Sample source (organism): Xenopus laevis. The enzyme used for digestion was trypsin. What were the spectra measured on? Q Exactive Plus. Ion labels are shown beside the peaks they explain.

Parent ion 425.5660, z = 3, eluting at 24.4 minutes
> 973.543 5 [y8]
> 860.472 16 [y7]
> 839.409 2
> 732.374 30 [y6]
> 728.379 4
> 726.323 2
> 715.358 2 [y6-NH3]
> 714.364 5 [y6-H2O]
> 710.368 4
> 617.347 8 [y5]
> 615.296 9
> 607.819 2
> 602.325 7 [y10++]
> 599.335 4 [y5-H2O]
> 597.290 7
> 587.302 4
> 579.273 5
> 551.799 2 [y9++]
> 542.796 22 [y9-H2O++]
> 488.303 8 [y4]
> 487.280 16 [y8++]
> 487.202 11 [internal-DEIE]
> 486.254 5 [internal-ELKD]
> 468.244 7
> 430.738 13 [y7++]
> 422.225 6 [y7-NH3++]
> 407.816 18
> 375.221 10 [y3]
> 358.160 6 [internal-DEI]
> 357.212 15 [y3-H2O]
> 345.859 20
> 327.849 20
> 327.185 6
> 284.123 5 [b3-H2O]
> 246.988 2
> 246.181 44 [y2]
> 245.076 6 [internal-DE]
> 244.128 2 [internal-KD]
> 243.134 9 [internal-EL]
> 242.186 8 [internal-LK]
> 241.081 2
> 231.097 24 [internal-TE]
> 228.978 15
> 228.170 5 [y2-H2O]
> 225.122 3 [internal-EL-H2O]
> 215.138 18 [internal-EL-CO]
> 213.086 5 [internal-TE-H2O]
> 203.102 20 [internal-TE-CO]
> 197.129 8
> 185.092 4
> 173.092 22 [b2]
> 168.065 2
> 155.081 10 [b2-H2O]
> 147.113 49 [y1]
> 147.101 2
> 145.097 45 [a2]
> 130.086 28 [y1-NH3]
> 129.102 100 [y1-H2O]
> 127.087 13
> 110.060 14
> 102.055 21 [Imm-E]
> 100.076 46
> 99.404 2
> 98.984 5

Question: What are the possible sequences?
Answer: ATELKDEIEVK (0.99)

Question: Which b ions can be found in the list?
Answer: b2.

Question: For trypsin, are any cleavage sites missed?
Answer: Yes: after K5 (1 in all).